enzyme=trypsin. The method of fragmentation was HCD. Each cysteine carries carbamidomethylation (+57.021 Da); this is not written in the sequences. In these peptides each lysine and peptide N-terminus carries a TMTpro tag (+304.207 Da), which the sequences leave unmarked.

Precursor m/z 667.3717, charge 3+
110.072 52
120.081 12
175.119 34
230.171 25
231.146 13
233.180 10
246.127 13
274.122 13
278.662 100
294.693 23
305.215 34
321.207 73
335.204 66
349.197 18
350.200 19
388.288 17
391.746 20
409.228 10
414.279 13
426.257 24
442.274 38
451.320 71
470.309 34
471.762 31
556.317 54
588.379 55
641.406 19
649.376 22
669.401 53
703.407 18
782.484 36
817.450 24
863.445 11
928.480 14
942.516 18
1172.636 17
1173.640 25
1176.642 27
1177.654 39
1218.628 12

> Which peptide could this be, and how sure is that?
HNIICLQNDHK 99%

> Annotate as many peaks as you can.
451.320 (y(1)), 588.379 (y(2)), 294.693 (y(2)++), 703.407 (y(3)), 817.450 (y(4)), 409.228 (y(4)++), 1218.628 (y(7)), 442.274 (b(1)), 556.317 (b(2)), 278.662 (b(2)++), 669.401 (b(3)), 335.204 (b(3)++), 782.484 (b(4)), 391.746 (b(4)++), 942.516 (b(5)), 471.762 (b(5)++), 928.480 (y(5)-NH3), 414.279 (a(1)), 641.406 (a(3)), 246.127 (internal IC-CO), 274.122 (internal IC), 110.072 (immonium H), 305.215 (tag ion)

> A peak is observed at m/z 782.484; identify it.
The peak at m/z 782.484 is the ion b(4), which here means the first 4 residues (HNII), charge 1+.